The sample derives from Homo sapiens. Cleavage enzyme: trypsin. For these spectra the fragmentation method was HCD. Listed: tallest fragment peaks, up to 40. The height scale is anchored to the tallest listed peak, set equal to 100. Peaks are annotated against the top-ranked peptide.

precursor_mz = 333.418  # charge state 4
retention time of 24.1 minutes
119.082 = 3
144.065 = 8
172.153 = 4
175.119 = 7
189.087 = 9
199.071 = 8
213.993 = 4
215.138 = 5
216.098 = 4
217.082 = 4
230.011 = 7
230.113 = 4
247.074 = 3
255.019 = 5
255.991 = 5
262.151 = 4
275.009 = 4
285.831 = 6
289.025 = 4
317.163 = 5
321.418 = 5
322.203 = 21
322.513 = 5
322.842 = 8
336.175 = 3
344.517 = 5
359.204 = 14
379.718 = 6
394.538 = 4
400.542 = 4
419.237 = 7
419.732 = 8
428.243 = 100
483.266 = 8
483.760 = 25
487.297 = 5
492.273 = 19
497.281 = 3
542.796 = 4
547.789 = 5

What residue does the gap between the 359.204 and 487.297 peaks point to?
A gap of 128.093 fits lysine (K), residue mass 128.095.

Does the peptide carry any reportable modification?
None to report.

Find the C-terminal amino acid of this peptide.
R (arginine).

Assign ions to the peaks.
175.119 = y1; 262.151 = y2; 359.204 = y3; 487.297 = y4; 322.203 = y5^2; 215.138 = y5^3; 379.718 = y6^2; 428.243 = y7^2; 285.831 = y7^3; 492.273 = y8^2; 542.796 = y9^2; 400.542 = y10^3; 247.074 = b2; 419.237 = y7-H2O^2; 419.732 = y7-NH3^2; 483.266 = y8-H2O^2; 483.760 = y8-NH3^2; 189.087 = internal DT-CO; 199.071 = internal DT-H2O; 217.082 = internal DT; 230.113 = internal TQ; 497.281 = internal PDRK

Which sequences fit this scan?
{"MDTQPDRKPSR": 0.99}

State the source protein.
GAS2-like protein 1 (GAS2L1, Q99501), residues 636 to 646.

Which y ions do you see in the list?
y1, y2, y3, y4, y5, y6, y7, y8, y9 and y10.

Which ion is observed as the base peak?
At m/z 428.243 the ion is y7^2, which denotes the last 7 residues (PDRKPSR), charge 2+.